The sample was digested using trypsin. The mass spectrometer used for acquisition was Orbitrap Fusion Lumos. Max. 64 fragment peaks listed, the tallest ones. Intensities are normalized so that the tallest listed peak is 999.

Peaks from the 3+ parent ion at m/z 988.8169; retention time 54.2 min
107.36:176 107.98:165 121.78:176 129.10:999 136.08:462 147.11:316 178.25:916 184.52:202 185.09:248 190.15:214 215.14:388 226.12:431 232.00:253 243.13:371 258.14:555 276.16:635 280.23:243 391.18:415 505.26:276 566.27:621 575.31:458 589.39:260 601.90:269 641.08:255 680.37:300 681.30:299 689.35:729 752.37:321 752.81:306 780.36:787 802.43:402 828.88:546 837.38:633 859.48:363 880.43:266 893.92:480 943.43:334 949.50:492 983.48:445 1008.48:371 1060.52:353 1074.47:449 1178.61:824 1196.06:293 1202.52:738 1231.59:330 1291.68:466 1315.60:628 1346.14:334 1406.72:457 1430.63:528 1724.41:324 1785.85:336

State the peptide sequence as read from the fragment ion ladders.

The precursor ion at m/z 988.8169 carries charge 3+, so its neutral mass is 2963.429 Da.

Reading the y ions from the C-terminus, with water plus a proton (19.018) as the start:
y1 147.11: +128.09 = K
y2 276.16: +129.05 = E
y3 391.18: +115.02 = D
y5 575.31: +184.13 = perhaps A + L/I (order unknown)
y6 689.35: +114.04 = N
y7 802.43: +113.08 = L/I
y8 949.50: +147.07 = F
y10 1178.61: +229.11 = perhaps Q + T (order unknown)
y11 1291.68: +113.07 = L/I
y12 1406.72: +115.04 = D
Mass difference, last y ion to MH+: 1557.72 = a gap, not read here

b ions in order from the N-terminus, measured from a proton (1.007):
b 566.27: +565.26 = a gap, not read here
b 681.30: +115.03 = D
b 780.36: +99.06 = V
b 943.43: +163.07 = Y
b 1074.47: +131.04 = M
b 1202.52: +128.05 = Q
b 1315.60: +113.08 = L/I
b 1430.63: +115.03 = D

Given the precursor mass, the b ion at 1430.63 and the y ion at 1406.72 break bonds that are 128.09 apart: K

Result: (565.26 Da)DVYMQLDKDL(229.11 Da)FLN(184.13 Da)DEK, incomplete where a mass is shown. L = Leu or Ile.

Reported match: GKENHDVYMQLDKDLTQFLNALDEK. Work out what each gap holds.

565.26: GKENH, 565.261 by calculation
229.11: TQ, 229.106 by calculation
184.13: AL, 184.121 by calculation
Whole peptide: calculated 2963.433 Da, measured 2963.429.

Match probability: 0.99
Identified fragments: {"y1-H2O": 129.10, "imm(Y)": 136.08, "y1": 147.11, "int. LT": 215.14, "y2-H2O": 258.14, "y2": 276.16, "y3": 391.18, "b5": 566.27, "y5": 575.31, "b6": 681.30, "y6": 689.35, "a7": 752.37, "b7": 780.36, "y7": 802.43, "b14-NH3^2": 828.88, "b14^2": 837.38, "b15^2": 893.92, "b8": 943.43, "y8": 949.50, "b17^2": 1008.48, "y9-NH3": 1060.52, "b9": 1074.47, "y10": 1178.61, "b10": 1202.52, "y11": 1291.68, "b11": 1315.60, "y12": 1406.72, "b12": 1430.63}